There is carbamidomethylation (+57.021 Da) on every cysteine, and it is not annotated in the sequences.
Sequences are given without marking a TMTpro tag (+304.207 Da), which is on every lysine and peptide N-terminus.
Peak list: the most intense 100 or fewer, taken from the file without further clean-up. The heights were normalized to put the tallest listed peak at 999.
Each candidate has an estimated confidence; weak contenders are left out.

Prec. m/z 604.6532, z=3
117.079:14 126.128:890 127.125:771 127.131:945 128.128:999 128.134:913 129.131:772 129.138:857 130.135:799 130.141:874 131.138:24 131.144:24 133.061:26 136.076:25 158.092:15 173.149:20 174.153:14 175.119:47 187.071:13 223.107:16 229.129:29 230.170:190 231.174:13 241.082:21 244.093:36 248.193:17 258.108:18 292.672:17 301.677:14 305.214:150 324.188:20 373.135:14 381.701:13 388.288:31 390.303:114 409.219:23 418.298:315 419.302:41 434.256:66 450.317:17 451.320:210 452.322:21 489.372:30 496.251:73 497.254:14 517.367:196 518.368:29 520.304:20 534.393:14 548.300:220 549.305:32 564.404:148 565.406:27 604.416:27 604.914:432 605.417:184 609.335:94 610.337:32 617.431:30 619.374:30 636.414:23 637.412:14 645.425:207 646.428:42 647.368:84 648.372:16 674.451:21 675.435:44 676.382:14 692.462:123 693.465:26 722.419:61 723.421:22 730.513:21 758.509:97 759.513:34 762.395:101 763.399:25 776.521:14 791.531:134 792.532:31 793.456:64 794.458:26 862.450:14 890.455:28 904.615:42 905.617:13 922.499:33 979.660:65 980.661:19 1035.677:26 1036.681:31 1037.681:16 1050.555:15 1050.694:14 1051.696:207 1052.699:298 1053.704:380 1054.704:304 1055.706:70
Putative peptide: ENVDQEALLSYAR
How sure: near certain
Modifications: only the fixed ones
Chemical formula: C72[13C]7H127N19[15N]2O27
Share of listed intensity explained: 66%
Protein's organism: Homo sapiens
Order taken from the database: Y11-A12
Matched peaks: y1 175.119, y3 409.219, y4 496.251, y5 609.335, y6 722.419, y7 793.456, y8 922.499, y9 1050.555, b1 434.256, b2 548.300, b3 647.368, b4 762.395, b5 890.455, y1-NH3 158.092, y2-NH3 229.129, a2 520.304, a3 619.374, int DQE 373.135, Imm-Y 136.076, cleaved tag 305.214, tag reporter 126.128, tag reporter 127.125, tag reporter 127.131, tag reporter 128.128, tag reporter 128.134, tag reporter 129.131, tag reporter 129.138, tag reporter 130.135, tag reporter 130.141, tag reporter 131.138, tag reporter 131.144, y4 isotope 497.254, b2 isotope 549.305, y5 isotope 610.337, b3 isotope 648.372, y6 isotope 723.421, b4 isotope 763.399, y7 isotope 794.458

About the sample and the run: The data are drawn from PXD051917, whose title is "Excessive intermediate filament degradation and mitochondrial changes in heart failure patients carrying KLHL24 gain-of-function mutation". The sample was prepared from Homo sapiens. The protease here was trypsin. MS instrument: Orbitrap Exploris 480 | fragmentation: HCD.